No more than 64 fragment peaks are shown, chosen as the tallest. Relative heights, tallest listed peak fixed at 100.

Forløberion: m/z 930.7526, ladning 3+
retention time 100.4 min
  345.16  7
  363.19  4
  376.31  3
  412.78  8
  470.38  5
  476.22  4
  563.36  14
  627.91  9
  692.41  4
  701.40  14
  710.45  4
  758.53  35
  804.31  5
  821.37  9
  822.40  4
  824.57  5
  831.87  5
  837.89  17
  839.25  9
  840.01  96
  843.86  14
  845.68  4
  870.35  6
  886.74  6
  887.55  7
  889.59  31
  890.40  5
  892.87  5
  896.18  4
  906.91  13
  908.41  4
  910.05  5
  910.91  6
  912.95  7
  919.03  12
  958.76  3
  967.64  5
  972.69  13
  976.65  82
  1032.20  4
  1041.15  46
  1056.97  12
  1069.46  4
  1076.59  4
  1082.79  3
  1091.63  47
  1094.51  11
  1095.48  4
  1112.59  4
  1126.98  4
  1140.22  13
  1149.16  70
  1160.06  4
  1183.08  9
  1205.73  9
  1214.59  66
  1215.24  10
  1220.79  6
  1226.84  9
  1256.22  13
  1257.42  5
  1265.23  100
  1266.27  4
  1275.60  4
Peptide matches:
- NFTMDTESSVYNFEGEDYREK[+229.1629] - near certain, 99%
Modified residues: a TMT 6/10/11-plex tag on K21
Theoretical neutral mass: 2789.2329 Da
Precursor mass error: +1.1 ppm
Backbone bonds with an ion: 15 of 20
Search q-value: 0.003
Source protein: SWI/SNF-related matrix-associated actin-dependent regulator of chromatin subfamily A member 5 (SMARCA5, O60264)
Protein positions: 702-722
Residues the ladder does not order: N1-F2, G15-E16, Y18-E20
Peak identities:
345.16 → b3-H2O
363.19 → b3
376.31 → y1
412.78 → y4++
470.38 → y5++
476.22 → b4-H2O
563.36 → y7++
627.91 → y8++
701.40 → y9++
710.45 → b6
758.53 → y10++
821.37 → b7-H2O
822.40 → b7-H2O M+1
839.25 → b7
840.01 → y11++
843.86 → y19+++
889.59 → y12++
908.41 → b8-H2O
976.65 → y14++
1041.15 → y15++
1091.63 → y16++
1094.51 → b10-H2O
1095.48 → b10-H2O M+1
1112.59 → b10
1140.22 → y17-H2O++
1149.16 → y17++
1205.73 → y18-H2O++
1214.59 → y18++
1256.22 → y19-H2O++
1265.23 → y19++
1275.60 → b11

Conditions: Sample from Homo sapiens. The sample: run type: fraction series; strain: Jurkat; material: cells; health: T-cell acute lymphoblastic leukemia cell line; time: 4 hours; tmt channels: vehicle (DMSO) x3, ALV1 1 µM, ALV2 1 µM; fraction: 16. Digestion of the proteins employed trypsin. Instrument and fragmentation method: Orbitrap Fusion Lumos, CID. Expect fragment mass errors of up to 0.5 m/z.